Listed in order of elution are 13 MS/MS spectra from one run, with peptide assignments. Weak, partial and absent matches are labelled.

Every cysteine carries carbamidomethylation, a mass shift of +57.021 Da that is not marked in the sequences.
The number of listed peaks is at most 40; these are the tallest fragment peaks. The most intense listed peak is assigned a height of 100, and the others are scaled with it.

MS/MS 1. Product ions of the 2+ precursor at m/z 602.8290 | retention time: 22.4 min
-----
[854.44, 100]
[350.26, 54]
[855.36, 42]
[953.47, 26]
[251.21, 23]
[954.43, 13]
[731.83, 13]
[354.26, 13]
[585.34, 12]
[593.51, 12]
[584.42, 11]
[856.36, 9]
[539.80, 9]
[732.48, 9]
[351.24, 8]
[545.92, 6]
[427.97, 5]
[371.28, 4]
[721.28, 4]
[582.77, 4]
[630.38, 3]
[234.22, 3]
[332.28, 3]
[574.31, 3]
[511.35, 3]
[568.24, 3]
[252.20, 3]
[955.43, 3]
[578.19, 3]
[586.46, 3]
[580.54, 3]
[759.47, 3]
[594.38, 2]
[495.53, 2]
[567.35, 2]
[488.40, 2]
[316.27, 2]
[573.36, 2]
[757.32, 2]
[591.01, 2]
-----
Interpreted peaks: y(6) (757.32); y(7) (854.44); y(7)^2 (427.97); y(8) (953.47); y(9)^2 (545.92); b(2) (251.21); b(3) (350.26); b(3)-18 (332.28); parent-18^2 (593.51); b(3) M+1 (351.24); y(7) M+1 (855.36); y(8) M+1 (954.43)
Peptide call: IHVPPEQLDR selected as M+1
Chance of being right: 80%

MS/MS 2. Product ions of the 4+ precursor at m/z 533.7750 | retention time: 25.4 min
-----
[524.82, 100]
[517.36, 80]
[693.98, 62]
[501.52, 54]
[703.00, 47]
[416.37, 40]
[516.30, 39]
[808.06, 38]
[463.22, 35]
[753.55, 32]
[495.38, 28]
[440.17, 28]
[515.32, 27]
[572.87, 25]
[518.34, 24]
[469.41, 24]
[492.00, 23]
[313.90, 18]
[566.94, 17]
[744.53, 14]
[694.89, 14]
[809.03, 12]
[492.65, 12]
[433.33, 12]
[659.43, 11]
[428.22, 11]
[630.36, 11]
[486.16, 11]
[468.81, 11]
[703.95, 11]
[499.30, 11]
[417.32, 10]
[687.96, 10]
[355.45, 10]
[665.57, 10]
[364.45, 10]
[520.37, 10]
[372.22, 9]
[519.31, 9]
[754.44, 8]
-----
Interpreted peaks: y(4) (416.37); y(5) (517.36); y(6) (630.36); y(7)^2 (364.45); y(15)^2 (753.55); y(19)^3 (665.57); b(5)^2 (313.90); b(9)^2 (524.82); b(12)^2 (659.43); b(13)^2 (703.00); b(14)^3 (501.52); b(15)^2 (808.06); b(3)-18 (372.22); b(13)-18^2 (693.98); y(5)-18 or a(4) (499.30); y(4) M+1 (417.32); y(5) M+1 (518.34)
Peptide call: HHDHVLATHGPDSPLTGLAR selected as M+1
Chance of being right: 90%

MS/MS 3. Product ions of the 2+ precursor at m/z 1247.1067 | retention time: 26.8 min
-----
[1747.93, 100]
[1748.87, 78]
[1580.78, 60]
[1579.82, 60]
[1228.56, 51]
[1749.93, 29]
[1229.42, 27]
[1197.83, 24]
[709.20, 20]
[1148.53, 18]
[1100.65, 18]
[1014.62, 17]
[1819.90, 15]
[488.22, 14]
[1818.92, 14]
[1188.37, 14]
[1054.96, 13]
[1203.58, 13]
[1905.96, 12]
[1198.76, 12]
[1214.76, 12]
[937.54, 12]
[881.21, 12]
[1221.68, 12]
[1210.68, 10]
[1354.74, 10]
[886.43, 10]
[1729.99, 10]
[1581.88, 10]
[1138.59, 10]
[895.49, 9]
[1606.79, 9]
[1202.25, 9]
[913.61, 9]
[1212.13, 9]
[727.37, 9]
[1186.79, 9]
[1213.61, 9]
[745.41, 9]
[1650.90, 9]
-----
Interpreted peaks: y(4) (488.22); y(10) (886.43); y(12) (1014.62); y(16) (1354.74); y(19) (1579.82); y(20) (1650.90); y(21) (1747.93); y(22) (1818.92); y(23) (1905.96); b(9) (745.41); b(11) (913.61); b(14) (1138.59); b(20) (1606.79); b(9)-18 (727.37); b(11)-18 (895.49); b(15)-18 (1221.68); y(19) M+1 (1580.78); y(21) M+1 (1748.87); y(22) M+1 (1819.90)
Peptide call: GGQAATTSAPAPGATPAAGAGAGAAAPEDK selected as M+1
Chance of being right: 90%

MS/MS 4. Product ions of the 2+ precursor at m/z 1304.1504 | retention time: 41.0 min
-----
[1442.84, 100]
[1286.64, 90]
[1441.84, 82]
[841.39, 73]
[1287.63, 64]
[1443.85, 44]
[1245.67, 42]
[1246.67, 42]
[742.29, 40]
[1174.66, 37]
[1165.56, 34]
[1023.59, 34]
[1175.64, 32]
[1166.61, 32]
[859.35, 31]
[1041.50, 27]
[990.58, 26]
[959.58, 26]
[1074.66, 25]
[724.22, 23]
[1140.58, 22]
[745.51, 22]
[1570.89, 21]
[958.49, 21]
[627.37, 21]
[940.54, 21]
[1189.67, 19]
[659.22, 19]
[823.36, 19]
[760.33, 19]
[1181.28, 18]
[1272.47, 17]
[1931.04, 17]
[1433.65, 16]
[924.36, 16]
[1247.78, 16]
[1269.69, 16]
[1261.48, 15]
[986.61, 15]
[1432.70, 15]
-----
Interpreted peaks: y(10) (986.61); y(12) (1174.66); y(13) (1245.67); y(15) (1441.84); b(11) (1165.56); b(14) (1432.70); b(6)-18 (659.22); b(11) M+1 (1166.61); y(12) M+1 (1175.64); b(14) M+1 (1433.65)
Peptide call: FVAQACGSSEQPVASTSGQVQLVAGK selected as M+1
Chance of being right: 60%

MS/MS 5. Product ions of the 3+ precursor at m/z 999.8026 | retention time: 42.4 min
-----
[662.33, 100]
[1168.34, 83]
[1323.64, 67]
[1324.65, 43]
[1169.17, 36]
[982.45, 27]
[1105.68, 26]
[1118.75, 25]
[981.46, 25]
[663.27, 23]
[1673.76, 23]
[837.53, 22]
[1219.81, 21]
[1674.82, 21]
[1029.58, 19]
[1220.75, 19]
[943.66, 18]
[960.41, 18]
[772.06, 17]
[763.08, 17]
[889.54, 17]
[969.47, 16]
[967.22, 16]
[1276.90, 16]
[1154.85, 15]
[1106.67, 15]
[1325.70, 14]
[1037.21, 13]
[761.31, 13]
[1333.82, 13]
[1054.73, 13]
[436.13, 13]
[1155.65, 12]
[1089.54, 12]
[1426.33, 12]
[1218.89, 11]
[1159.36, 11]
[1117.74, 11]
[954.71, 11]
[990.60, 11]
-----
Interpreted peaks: y(3) (436.13); y(5) (662.33); y(6) (761.31); y(7) (889.54); y(8) (960.41); y(9) (1089.54); y(11) (1323.64); y(18)^2 (1037.21); y(19)^2 (1105.68); y(20)^2 (1154.85); y(22)^2 (1276.90); y(24)^3 (943.66); b(14)^2 (772.06); b(15) (1673.76); b(15)^2 (837.53); b(17)^2 (954.71); b(19)^2 (1054.73); b(20)^2 (1118.75); b(21)^2 (1168.34); b(21)-18^2 (1159.36); b(14)-18^2 or y(13)^2 (763.08); y(5) M+1 (663.27); y(11) M+1 (1324.65); b(15) M+1 (1674.82)
Peptide call: APYLDKVHMEVTSAMPHEAQVPECEK selected as M+1
Chance of being right: 99%

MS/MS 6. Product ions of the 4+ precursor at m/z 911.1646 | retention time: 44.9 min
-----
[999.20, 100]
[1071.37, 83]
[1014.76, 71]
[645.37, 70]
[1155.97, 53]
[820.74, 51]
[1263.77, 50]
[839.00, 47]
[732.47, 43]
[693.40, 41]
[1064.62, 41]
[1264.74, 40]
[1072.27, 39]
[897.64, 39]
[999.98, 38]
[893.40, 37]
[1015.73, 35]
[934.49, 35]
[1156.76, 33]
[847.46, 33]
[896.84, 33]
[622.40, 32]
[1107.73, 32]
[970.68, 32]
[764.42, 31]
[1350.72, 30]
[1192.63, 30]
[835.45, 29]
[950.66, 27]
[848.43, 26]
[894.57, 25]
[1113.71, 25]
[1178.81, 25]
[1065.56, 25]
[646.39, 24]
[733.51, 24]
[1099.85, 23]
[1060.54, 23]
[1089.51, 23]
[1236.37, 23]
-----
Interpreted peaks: y(6) (645.37); y(7) (732.47); y(8) (847.46); y(9) (934.49); b(18)^2 (1071.37); b(19)^2 (1099.85); b(29)^3 (1060.54); a(12) (1350.72); y(6) M+1 (646.39); y(7) M+1 (733.51)
Peptide call: VAFHTPQQQHGFN[Deamidated]FPYQIGSADSM[Oxidation]SDSPSSAQR selected as M+2
Chance of being right: 30%
Also possible: VAFHTPQQQHGFNFPYQIGSADSM[Oxidation]SDSPSSAQR selected as M+3 [25%]; VAFHTPQ[Deamidated]QQHGFNFPYQIGSADSM[Oxidation]SDSPSSAQR selected as M+2 [10%]; VAFHTPQQQ[Deamidated]HGFNFPYQIGSADSM[Oxidation]SDSPSSAQR selected as M+2 [10%]

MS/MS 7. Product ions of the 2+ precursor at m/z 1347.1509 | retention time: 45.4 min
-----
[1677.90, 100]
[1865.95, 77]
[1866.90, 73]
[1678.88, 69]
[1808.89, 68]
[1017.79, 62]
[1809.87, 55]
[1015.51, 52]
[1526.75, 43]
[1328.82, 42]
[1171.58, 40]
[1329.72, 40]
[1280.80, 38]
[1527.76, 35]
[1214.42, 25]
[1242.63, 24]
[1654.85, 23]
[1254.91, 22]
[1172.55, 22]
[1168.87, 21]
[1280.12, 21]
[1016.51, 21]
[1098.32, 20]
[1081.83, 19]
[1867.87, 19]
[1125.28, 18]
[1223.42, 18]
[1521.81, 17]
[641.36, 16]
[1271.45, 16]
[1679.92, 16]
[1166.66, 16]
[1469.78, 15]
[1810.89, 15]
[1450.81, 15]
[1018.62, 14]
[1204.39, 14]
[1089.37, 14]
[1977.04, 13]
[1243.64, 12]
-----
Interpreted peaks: y(9) (1015.51); y(10) (1171.58); y(11) (1242.63); y(14) (1469.78); y(15) (1526.75); y(17) (1654.85); y(19) (1808.89); y(20) (1865.95); y(22)^2 (1017.79); y(23)^2 (1081.83); y(24)^2 (1125.28); y(25)^2 (1168.87); y(26)^2 (1204.39); y(27)^2 (1254.91); b(14) (1166.66); b(16) (1280.80); b(18) (1450.81); b(19) (1521.81); b(20) (1677.90); b(23) (1977.04); b(25)^2 (1098.32); b(28)^2 (1280.12); b(7)-18 (641.36); y(9) M+1 (1016.51); y(10) M+1 (1172.55); y(11) M+1 (1243.64); y(15) M+1 (1527.76); b(20) M+1 (1678.88); y(19) M+1 (1809.87); y(20) M+1 (1866.90)
Peptide call: ALTASSQPAGPGGAGGGLARPTTAFSYND selected as M+1
Chance of being right: 99%

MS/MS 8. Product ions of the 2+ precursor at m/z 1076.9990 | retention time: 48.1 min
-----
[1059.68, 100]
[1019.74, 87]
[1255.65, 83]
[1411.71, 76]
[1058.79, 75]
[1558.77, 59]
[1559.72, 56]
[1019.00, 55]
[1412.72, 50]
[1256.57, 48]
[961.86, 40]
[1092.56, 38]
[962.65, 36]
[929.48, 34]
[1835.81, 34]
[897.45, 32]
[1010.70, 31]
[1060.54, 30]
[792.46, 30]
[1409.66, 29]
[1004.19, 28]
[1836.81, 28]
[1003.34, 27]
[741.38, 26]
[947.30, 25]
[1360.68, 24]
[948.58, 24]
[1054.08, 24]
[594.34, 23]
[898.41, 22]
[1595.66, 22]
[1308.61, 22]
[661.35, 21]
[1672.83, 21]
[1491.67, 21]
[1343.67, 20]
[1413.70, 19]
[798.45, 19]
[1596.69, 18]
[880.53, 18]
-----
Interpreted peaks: y(7) (661.35); y(8) (792.46); y(9) (929.48); y(10) (1092.56); y(11) (1255.65); y(13) (1411.71); y(14) (1558.77); y(17)^2 (961.86); y(18)^2 (1019.00); b(5) (594.34); b(6) (741.38); b(7) (798.45); b(8) (897.45); b(11) (1360.68); b(12) (1491.67); b(16) (1835.81); b(8)-17 (880.53); b(11)-17 (1343.67); b(8) M+1 (898.41); y(11) M+1 (1256.57); y(13) M+1 (1412.72); y(14) M+1 (1559.72); b(16) M+1 (1836.81)
Peptide call: DNHNLFGVYYHMGTADGLK selected as M+1
Chance of being right: 99%

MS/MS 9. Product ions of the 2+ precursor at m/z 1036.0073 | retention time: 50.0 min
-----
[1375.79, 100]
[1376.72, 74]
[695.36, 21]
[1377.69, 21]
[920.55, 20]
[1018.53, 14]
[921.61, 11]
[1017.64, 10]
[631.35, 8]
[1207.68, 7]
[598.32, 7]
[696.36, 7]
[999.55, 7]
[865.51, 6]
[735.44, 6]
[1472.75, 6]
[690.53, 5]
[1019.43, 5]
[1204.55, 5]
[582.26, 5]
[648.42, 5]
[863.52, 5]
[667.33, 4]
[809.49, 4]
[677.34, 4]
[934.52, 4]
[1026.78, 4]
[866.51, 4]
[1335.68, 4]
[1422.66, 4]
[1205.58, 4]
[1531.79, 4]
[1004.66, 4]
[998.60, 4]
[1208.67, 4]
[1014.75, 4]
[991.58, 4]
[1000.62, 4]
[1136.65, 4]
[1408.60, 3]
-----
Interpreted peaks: y(5) (648.42); y(6) (735.44); y(8) (934.52); y(12) (1375.79); y(14) (1531.79); b(6) (695.36); b(10) (1136.65); b(12) (1335.68); b(13) (1422.66); b(6)-18 (677.34); a(6) (667.33); b(6) M+1 (696.36); y(12) M+1 (1376.72)
Peptide call: LDYM[Oxidation]GVPACLAQSPQLYK selected as M+1
Chance of being right: 90%

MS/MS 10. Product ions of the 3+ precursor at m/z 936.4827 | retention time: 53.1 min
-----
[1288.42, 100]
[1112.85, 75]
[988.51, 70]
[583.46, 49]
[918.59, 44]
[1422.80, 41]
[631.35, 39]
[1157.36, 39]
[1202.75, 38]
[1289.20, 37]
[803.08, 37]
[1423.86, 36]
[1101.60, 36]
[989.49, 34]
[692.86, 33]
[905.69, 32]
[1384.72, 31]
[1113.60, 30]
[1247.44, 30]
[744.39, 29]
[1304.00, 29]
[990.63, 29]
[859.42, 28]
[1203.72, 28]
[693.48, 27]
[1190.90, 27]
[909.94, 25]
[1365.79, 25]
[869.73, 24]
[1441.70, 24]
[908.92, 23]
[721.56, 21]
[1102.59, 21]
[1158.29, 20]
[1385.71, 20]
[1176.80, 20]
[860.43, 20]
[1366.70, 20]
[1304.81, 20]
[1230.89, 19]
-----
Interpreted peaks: y(5) (631.35); y(6) (744.39); y(7) (859.42); y(8) (988.51); y(9) (1101.60); y(11) (1384.72); y(11)^2 (692.86); y(12) (1441.70); y(12)^2 (721.56); y(13)^2 (803.08); y(15)^2 (908.92); y(20)^2 (1112.85); y(21)^2 (1190.90); y(22)^2 (1247.44); y(23)^2 (1304.00); y(23)^3 (869.73); b(5) (583.46); b(12) (1202.75); b(13) (1365.79); b(14) (1422.80); b(17)^2 (909.94); b(21)^2 (1157.36); b(22)^2 (1230.89); b(23)^2 (1288.42); y(8) M+1 (989.49); y(9) M+1 (1102.59); b(12) M+1 (1203.72); y(11) M+1 (1385.71); b(14) M+1 (1423.86)
Peptide call: VTIIRPPGVGPDYGPWIEDIHFDGR selected as M+1
Chance of being right: 99%

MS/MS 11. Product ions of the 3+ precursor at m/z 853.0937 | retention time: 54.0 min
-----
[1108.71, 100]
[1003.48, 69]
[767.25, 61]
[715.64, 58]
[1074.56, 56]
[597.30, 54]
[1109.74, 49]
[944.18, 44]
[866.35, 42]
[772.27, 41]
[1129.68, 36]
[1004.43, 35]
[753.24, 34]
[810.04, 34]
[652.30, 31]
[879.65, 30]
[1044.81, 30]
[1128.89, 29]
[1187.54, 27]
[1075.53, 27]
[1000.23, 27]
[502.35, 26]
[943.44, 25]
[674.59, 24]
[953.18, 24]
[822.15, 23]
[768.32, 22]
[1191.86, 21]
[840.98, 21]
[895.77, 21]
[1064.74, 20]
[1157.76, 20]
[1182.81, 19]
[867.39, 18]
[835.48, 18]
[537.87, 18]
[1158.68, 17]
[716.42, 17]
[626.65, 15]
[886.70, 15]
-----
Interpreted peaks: y(5) (652.30); y(6) (767.25); y(7) (866.35); y(8) (1003.48); y(8)^2 (502.35); y(9) (1074.56); y(9)^2 (537.87); y(10) (1187.54); y(15)^2 (822.15); y(16)^2 (879.65); y(17)^2 (943.44); y(18)^2 (1000.23); y(19)^2 (1064.74); y(20)^3 (753.24); y(21)^2 (1157.76); y(22)^3 (810.04); b(17)^2 (895.77); b(17)^3 (597.30); b(18)^2 (953.18); b(22)^2 (1191.86); b(17)-18^2 (886.70); b(22)-18^2 (1182.81); y(14)^2 or y(21)^3 (772.27); y(6) M+1 (768.32); y(7) M+1 (867.39); y(8) M+1 (1004.43); y(9) M+1 (1075.53)
Peptide call: ELGEELKDVGSIVIAHVDCTTDR selected as M+1
Chance of being right: 99%

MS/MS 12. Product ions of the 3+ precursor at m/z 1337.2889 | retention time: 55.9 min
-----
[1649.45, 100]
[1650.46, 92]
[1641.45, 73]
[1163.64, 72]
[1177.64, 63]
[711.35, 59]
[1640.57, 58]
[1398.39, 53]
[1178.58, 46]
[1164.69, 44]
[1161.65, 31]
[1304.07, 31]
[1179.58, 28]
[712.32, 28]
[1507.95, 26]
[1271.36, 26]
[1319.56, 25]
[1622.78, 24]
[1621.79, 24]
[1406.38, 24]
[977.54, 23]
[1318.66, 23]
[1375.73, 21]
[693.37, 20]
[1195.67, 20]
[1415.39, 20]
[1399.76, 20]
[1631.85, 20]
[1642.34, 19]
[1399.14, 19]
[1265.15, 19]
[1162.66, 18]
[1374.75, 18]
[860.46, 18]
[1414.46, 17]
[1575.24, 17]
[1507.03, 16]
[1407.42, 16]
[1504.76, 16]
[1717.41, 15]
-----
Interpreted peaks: no ion series assigned
Peptide call: not identified

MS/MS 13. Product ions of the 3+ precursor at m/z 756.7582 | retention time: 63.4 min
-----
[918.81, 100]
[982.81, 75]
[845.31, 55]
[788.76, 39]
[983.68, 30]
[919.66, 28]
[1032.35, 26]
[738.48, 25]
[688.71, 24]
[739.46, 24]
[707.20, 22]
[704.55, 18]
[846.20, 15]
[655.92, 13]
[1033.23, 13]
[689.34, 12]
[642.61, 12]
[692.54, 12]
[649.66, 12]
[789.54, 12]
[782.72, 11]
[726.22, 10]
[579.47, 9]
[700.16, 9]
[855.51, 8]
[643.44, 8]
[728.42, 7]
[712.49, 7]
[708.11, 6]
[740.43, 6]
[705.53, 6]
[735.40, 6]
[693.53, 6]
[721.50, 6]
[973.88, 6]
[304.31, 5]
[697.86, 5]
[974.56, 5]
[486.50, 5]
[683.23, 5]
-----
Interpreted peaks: y(6) (704.55); y(11)^2 (642.61); y(12)^2 (707.20); y(13)^2 (788.76); y(14)^2 (845.31); y(15)^2 (918.81); y(16)^2 (982.81); y(17)^2 (1032.35); y(17)^3 (688.71); b(3) (304.31); b(5) (579.47); b(6) (692.54); b(7) (855.51); b(12)^2 (726.22); b(13)^2 (782.72); y(16)-18^2 (973.88); b(6) M+1 (693.53); y(6) M+1 (705.53)
Peptide call: GFVQFIYEPIKQIIELAMK selected as M+1
Chance of being right: 98%

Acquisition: The sample was obtained from Chlamydomonas reinhardtii. Protease for the digest: trypsin. Fragment ions were generated by CID. Fragment masses are of low resolution, good to about 0.5 m/z.